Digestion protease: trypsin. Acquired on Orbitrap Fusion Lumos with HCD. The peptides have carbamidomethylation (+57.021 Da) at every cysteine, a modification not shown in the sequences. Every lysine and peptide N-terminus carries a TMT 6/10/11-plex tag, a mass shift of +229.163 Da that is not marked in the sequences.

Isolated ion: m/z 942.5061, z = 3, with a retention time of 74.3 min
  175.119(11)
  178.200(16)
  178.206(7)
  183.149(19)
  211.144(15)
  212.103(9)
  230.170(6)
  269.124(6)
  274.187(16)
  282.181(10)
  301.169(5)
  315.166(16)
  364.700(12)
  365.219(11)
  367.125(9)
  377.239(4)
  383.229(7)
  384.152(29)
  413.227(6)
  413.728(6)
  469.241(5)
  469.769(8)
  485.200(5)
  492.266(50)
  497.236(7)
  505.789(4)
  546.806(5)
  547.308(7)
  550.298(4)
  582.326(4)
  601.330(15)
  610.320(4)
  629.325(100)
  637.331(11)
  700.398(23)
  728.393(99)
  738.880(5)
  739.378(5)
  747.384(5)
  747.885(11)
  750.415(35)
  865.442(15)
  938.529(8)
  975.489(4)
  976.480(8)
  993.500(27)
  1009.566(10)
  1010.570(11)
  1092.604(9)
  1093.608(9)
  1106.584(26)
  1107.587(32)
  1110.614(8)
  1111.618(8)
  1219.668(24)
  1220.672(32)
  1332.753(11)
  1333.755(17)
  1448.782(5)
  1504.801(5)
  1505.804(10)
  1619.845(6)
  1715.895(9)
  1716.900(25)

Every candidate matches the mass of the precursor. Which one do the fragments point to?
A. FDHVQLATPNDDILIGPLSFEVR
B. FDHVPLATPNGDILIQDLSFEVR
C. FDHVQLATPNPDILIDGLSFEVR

Answer: B

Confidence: 0.99
Fragment annotation: 629.325 [b3]; 728.393 [b4]; 492.266 [b2]; 750.415 [y6]; 1220.672 [y10 isotope]; 1107.587 [y9 isotope]; 384.152 [int(PNGD)]; 993.500 [y8]; 1106.584 [y9]; 1219.668 [y10]; 700.398 [a4]; 183.149 [int(PL-CO)]; 1333.755 [y11 isotope]; 274.187 [y2]; 315.166 [b3++]; 211.144 [int(PL)]; 865.442 [y7]; 601.330 [a3]; 364.700 [b4++]; 175.119 [y1]; 1332.753 [y11]; 1010.570 [b7 isotope]; 637.331 [y5]; 282.181 [int(PLA)]; 1009.566 [b7]; 1093.608 [b8-H2O isotope]; 1092.604 [b8-H2O]; 1715.895 [y15]; 212.103 [int(PN)]; 938.529 [b6]; 976.480 [y8-NH3]; 1111.618 [b8 isotope]; 469.769 [b6++]; 1110.614 [b8]; 497.236 [int(PNGDI)]; 383.229 [int(PLAT)]; 230.170 [intact tag]; 269.124 [int(PNG)]; 413.227 [b5++]; 1504.801 [y13]; 747.384 [b12++]; 546.806 [b8-H2O++]; 550.298 [y4]; 377.239 [b1]; 610.320 [int(PNGDIL)]; 975.489 [y8-H2O]